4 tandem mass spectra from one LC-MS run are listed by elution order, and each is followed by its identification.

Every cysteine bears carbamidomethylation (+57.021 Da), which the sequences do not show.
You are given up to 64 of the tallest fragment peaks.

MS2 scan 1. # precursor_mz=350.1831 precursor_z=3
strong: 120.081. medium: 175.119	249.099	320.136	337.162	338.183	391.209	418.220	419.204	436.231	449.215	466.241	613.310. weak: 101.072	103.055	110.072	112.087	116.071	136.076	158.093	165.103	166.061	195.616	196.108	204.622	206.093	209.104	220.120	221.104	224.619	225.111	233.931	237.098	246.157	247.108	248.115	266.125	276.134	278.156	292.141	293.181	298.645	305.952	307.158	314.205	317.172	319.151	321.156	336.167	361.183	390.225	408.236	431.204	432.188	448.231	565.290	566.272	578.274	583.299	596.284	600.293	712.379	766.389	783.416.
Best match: QHAVFQYR
Estimated probability: 99%
Next best: nothing close
PTMs: none
Elemental formula: C48H69N15O12
Explained intensity: 84%
Peaks accounted for:
mz,ion
175.119,y1
338.183,y2
466.241,y3
613.310,y4
307.158,y4^2
712.379,y5
783.416,y6
266.125,b2
337.162,b3
436.231,b4
583.299,b5
158.093,y1-NH3
321.156,y2-NH3
448.231,y3-H2O
449.215,y3-NH3
225.111,y3-NH3^2
596.284,y4-NH3
298.645,y4-NH3^2
766.389,y6-NH3
248.115,b2-H2O
249.099,b2-NH3
319.151,b3-H2O
320.136,b3-NH3
418.220,b4-H2O
419.204,b4-NH3
565.290,b5-H2O
566.272,b5-NH3
101.072,a1
408.236,a4
209.104,internal HA
276.134,internal FQ
110.072,immonium H
112.087,immonium R-NH3
120.081,immonium F
136.076,immonium Y

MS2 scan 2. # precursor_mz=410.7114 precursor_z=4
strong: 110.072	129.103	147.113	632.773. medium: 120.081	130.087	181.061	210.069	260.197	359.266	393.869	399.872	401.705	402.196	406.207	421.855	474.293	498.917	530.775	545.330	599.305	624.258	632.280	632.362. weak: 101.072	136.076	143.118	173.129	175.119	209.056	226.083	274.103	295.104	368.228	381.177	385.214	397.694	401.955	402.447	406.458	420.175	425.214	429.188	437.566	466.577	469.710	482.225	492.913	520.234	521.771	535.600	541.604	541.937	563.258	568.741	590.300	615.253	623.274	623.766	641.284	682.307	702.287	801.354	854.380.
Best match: QNSLHGSFHSADVLK
Estimated probability: 99%
Next best: nothing close
PTMs: none
Elemental formula: C71H110N22O23
Explained intensity: 65%
Peaks accounted for:
mz,ion
147.113,y1
260.197,y2
359.266,y3
474.293,y4
545.330,y5
632.362,y6
385.214,y7^2
530.775,y10^2
599.305,y11^2
399.872,y11^3
437.566,y12^3
466.577,y13^3
641.284,b12^2
129.103,y1-H2O
130.087,y1-NH3
521.771,y10-H2O^2
590.300,y11-H2O^2
226.083,b2-NH3
425.214,b4-H2O
563.258,b5-NH3
854.380,b8-NH3
632.280,b12-H2O^2
632.773,b12-NH3^2
682.307,b13-NH3^2
101.072,a1
406.207,precursor-H2O^4
406.458,precursor-NH3^4
274.103,internal SAD
429.188,internal HGSF
110.072,immonium H
120.081,immonium F

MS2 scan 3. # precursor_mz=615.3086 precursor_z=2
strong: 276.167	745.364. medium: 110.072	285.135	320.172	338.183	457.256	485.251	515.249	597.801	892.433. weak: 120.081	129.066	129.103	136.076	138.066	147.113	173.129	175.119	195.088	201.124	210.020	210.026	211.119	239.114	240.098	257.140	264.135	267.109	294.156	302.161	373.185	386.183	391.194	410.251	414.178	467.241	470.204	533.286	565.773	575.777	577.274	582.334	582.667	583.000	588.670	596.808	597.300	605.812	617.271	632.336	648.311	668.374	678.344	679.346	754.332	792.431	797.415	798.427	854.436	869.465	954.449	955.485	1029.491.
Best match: VTHFPAWDTR
Estimated probability: 99%
Next best: nothing close
PTMs: none
Elemental formula: C57H80N16O15
Explained intensity: 74%
Peaks accounted for:
mz,ion
175.119,y1
276.167,y2
391.194,y3
577.274,y4
648.311,y5
745.364,y6
373.185,y6^2
892.433,y7
1029.491,y8
515.249,y8^2
565.773,y9^2
201.124,b2
338.183,b3
485.251,b4
954.449,b8
320.172,b3-H2O
467.241,b4-H2O
173.129,a2
457.256,a4
211.119,internal TH-CO
239.114,internal TH
257.140,internal HF-CO
285.135,internal HF
386.183,internal THF
470.204,internal PAWD
110.072,immonium H
120.081,immonium F

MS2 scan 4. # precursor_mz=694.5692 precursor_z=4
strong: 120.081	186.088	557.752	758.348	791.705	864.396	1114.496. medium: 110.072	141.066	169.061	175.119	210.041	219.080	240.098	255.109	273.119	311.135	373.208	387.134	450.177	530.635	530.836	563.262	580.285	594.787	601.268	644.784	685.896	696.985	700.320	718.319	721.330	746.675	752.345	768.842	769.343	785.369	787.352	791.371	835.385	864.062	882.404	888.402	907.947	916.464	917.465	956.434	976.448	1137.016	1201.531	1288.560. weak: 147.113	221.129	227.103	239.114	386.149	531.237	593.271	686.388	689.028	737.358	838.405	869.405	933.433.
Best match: ANSMVPSHSTGGLTFSSPETSHICDR
Estimated probability: 99%
Next best: nothing close
PTMs: only the fixed ones
Elemental formula: C114H179N35O42S2
Explained intensity: 71%
Peaks accounted for:
mz,ion
175.119,y1
450.177,y3
563.262,y4
700.320,y5
787.352,y6
888.402,y7
1114.496,y9
557.752,y9^2
1201.531,y10
601.268,y10^2
1288.560,y11
644.784,y11^2
718.319,y12^2
768.842,y13^2
882.404,y16^2
976.448,y18^2
696.985,y19^3
1137.016,y21^2
758.348,y21^3
791.371,y22^3
864.062,y24^3
186.088,b2
273.119,b3
769.343,y6-H2O
169.061,b2-NH3
255.109,b3-H2O
386.149,b4-H2O
387.134,b4-NH3
219.080,internal SM
227.103,internal PE
110.072,immonium H
120.081,immonium F
791.705,y22^3 13C
864.396,y24^3 13C

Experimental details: The sample material stems from Homo sapiens. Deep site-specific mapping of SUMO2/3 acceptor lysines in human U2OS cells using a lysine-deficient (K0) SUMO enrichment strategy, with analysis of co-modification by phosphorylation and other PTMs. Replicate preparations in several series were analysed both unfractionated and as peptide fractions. Experimental condition: strain: U2OS; material: cells; method: Q Exactive HF; fraction: F4. The protease used was trypsin. The fragmentation method was HCD.